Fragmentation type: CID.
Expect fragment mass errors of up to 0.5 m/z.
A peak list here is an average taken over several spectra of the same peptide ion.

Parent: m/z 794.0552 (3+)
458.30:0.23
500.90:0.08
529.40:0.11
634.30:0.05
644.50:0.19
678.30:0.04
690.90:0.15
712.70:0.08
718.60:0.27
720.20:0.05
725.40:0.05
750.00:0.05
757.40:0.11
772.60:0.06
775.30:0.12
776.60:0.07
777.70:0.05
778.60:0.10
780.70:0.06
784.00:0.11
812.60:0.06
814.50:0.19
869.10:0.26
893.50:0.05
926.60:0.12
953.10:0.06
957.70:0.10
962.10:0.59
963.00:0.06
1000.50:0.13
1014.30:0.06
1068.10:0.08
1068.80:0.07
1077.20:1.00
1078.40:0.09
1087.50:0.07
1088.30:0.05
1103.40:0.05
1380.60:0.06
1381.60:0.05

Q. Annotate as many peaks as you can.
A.
  458.30 y3
  529.40 y4
  644.50 y5
  757.40 y6
  814.50 y7
  1000.50 y8
  500.90 y8^2+
  1077.20 y17^2+
  718.60 y17^3+
  634.30 b10^2+
  1380.60 b11
  690.90 b11^2+
  784.00 b12^2+
  812.60 b13^2+
  869.10 b14^2+
  926.60 b15^2+
  962.10 b16^2+
  1068.10 y17-18^2+
  953.10 b16-18^2+
  775.30 b12-18^2+ or b12-17^2+
  1381.60 b11 M+1

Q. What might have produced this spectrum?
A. NIPEWDHLDFIWGLDAPWR
Confidence: 0.99

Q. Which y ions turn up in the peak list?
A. y3, y4, y5, y6, y7, y8 and y17.